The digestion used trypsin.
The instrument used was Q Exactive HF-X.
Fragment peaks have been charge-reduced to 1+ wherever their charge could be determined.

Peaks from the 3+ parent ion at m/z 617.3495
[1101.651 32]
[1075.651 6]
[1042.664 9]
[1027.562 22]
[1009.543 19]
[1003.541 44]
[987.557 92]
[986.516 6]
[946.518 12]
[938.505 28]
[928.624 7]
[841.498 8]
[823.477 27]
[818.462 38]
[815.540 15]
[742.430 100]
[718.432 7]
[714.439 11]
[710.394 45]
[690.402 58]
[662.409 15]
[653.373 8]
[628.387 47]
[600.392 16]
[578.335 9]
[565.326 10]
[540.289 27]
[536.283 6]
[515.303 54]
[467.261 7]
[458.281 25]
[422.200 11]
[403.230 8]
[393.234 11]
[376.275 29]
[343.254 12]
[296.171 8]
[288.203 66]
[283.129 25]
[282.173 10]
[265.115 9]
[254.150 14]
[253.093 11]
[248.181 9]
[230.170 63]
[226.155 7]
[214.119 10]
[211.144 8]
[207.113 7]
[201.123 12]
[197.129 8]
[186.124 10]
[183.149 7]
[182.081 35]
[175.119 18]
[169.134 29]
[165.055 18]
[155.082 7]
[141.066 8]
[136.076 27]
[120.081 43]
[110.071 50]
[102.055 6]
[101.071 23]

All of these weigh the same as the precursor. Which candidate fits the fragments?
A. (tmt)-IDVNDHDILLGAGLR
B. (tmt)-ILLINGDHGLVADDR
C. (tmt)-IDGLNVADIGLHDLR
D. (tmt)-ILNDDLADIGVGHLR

Answer: C
b and y ions matched to peaks: 4 for A, 2 for B, 16 for C and 3 for D.

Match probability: 99%
Ions assigned:
110.071: Imm-H
175.119: y1+
230.170: tag ion
288.203: y2+
343.254: b1+
403.230: y3+
458.281: b2+
515.303: b3+
540.289: y4+
600.392: a4+
628.387: b4+
653.373: y5+
710.394: y6+
714.439: a5+
742.430: b5+
823.477: y7+
841.498: b6+
938.505: y8+
1009.543: y9+
1027.562: b8+